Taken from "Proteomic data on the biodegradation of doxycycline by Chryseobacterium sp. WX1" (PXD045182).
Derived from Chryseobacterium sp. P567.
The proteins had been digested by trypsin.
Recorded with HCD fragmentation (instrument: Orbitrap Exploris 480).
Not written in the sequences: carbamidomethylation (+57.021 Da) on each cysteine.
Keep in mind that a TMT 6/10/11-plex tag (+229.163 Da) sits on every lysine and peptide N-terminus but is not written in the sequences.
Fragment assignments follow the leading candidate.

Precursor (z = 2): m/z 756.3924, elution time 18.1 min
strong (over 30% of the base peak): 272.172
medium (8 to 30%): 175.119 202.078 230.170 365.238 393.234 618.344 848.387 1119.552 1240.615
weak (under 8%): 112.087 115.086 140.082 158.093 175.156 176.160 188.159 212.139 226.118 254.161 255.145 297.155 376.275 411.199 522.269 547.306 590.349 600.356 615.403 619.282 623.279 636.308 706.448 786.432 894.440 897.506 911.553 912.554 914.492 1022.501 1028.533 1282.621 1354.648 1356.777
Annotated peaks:
y(1) +R	175.119
y(2) +P	272.172
y(8)	894.440
y(10) +GA	1022.501
y(11) +P	1119.552
b(1) +Y	393.234
b(3) +PG	547.306
b(4) +A	618.344
b(6) +PA	786.432
b(7) +Q	914.492
b(8) +N	1028.533
b(10) +PD	1240.615
y(1)-NH3	158.093
y(2)-H2O	254.161
y(2)-NH3	255.145
a(1)	365.238
a(4)	590.349
internal PGA	226.118
internal PAQ	297.155
internal PAQN	411.199
internal PGAPAQ	522.269
internal PAQNPD	623.279
R-NH3 immonium	112.087
whole tag	230.170
Possible identities:
* YPGAPAQNPDPR (prob. 99%)
Mods: only the fixed ones
Elemental formula: C64[13C]4H103N18[15N]O20
Monoisotopic mass: 1510.7731 Da
Matched intensity: 80%
Bonds covered: 9 of 11
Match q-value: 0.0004
Cleavage: one end was not made by the enzyme
Residues whose order the peaks leave open: P5-A6, P9-D10